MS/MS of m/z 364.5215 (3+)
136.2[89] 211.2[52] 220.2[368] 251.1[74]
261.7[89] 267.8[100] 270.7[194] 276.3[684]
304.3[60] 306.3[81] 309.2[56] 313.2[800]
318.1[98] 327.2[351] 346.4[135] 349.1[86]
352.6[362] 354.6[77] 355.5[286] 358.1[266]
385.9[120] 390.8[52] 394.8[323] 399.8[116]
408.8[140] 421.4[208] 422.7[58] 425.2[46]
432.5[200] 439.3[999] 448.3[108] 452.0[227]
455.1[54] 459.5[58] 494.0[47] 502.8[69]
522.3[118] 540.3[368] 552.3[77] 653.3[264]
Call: SSHLDIYTR
Confidence: near certain, 99%
PTMs: none
Precursor error: +1.8 ppm
Explained intensity: 55%
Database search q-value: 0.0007
Order taken from the database: S2-H3, T8-R9
Peaks accounted for:
136.2[89] [imm Y] 211.2[52] [n/a] 220.2[368] [y3^2] 251.1[74] [n/a]
261.7[89] [b5-18^2] 267.8[100] [y4-18^2] 270.7[194] [b5^2] 276.3[684] [y2]
304.3[60] [n/a] 306.3[81] [n/a] 309.2[56] [n/a] 313.2[800] [n/a]
318.1[98] [n/a] 327.2[351] [b6^2] 346.4[135] [n/a] 349.1[86] [n/a]
352.6[362] [n/a] 354.6[77] [n/a] 355.5[286] [n/a] 358.1[266] [n/a]
385.9[120] [n/a] 390.8[52] [y6^2] 394.8[323] [n/a] 399.8[116] [b7-18^2]
408.8[140] [b7^2] 421.4[208] [y3-18] 422.7[58] [n/a] 425.2[46] [b4]
432.5[200] [n/a] 439.3[999] [y3] 448.3[108] [n/a] 452.0[227] [n/a]
455.1[54] [n/a] 459.5[58] [n/a] 494.0[47] [y8-18^2] 502.8[69] [y8^2]
522.3[118] [b5-18] 540.3[368] [b5] 552.3[77] [y4] 653.3[264] [b6]

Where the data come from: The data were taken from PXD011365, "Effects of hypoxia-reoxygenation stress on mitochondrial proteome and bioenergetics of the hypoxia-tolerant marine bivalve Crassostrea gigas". The biological source of the sample is Magallana gigas. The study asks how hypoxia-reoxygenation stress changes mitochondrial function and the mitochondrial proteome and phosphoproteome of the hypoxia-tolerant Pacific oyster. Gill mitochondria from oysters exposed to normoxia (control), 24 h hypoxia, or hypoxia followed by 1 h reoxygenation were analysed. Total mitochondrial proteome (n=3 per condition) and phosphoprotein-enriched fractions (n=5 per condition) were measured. Enzymatic digestion was performed using trypsin. Frag. method: CID. Low-resolution MS/MS; allow 0.5 m/z on fragment masses.